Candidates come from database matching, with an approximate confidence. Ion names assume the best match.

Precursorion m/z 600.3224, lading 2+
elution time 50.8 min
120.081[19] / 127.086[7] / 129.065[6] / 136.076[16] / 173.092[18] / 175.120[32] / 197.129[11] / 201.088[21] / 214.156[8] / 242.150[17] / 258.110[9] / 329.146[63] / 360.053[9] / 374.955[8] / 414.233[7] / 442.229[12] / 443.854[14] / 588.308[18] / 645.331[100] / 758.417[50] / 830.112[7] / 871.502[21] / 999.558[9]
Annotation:
175.120 y1
588.308 y6
645.331 y7
758.417 y8
871.502 y9
999.558 y10
201.088 b2
329.146 b3
442.229 b4
173.092 a2
414.233 a4
214.156 internal QL-CO
242.150 internal QL
258.110 internal EQ
First choice: AEQLIGGLGGER
Estimated probability: 99%
PTMs: none
Calculated mass: 1198.6306 Da
Cleavages seen: 6 of 11
Protein match: Dynein heavy chain 2 (PTSG_03676, F2U697)
Species: Salpingoeca rosetta
Observed mass: 1198.630 Da

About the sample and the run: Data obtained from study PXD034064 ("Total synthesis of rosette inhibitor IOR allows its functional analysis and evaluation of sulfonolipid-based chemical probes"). Photoaffinity probe (7.5 µM) labelling with UV crosslinking, then click chemistry to biotin-TAMRA. Streptavidin enrichment with on-bead trypsin/Lys-C digestion, or in-gel digestion. Nano-LC on a 50 cm C18 column, DDA on Q Exactive Plus/HF. The sample was digested using trypsin.